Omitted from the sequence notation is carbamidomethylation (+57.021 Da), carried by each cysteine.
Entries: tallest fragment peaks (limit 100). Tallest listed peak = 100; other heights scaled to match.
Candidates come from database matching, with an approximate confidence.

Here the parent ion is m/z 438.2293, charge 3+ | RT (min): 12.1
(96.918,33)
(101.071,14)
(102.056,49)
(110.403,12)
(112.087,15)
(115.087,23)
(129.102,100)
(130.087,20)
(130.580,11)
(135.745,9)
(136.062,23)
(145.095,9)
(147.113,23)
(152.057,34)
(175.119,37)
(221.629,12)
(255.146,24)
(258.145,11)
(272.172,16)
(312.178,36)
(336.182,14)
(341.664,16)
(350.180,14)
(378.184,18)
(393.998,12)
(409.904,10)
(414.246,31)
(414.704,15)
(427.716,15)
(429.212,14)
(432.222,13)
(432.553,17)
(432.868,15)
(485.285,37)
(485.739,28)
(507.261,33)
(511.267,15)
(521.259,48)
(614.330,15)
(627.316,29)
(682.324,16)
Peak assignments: 175.119 is y1 | 272.172 is y2 | 414.246 is y4 | 485.285 is y5 | 614.330 is y6 | 221.629 is b3++ | 350.180 is b5++ | 414.704 is b6++ | 485.739 is b8++ | 521.259 is b9++ | 255.146 is y2-NH3 | 682.324 is b5-NH3 | 341.664 is b5-NH3++ | 432.222 is prec-H2O+++ | 432.553 is prec-NH3+++ | 101.071 is Imm-Q | 102.056 is Imm-E | 112.087 is Imm-R-NH3
Call: RREQEEAAAPR
Assignment confidence: 0.99
Also possible: none
Modified residues: none
Molecular formula: C52H89N21O19
Share of listed intensity explained: 45%
Bond coverage: 7 of 10
Protein match: Exocyst complex component 8 (EXOC8, Q8IYI6)
Residues: 289-299
Taxon: Homo sapiens
Neutral mass: 1311.666 Da
Order taken from the database: R1-E3, Q4-E5

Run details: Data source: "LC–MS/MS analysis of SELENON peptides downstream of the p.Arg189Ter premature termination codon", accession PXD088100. The specimen is from Homo sapiens. Recorded for this sample: strain: HEK293; material: cultured cells; genotype: expressing wild-type SELENON (FLAG-tagged); treatment: sodium selenite; dose: 1 µM; extract: FLAG immunoprecipitation, gel-separated. Proteins were subjected to digestion with trypsin. For these measurements the instrument was Q Exactive and fragmentation was done by HCD.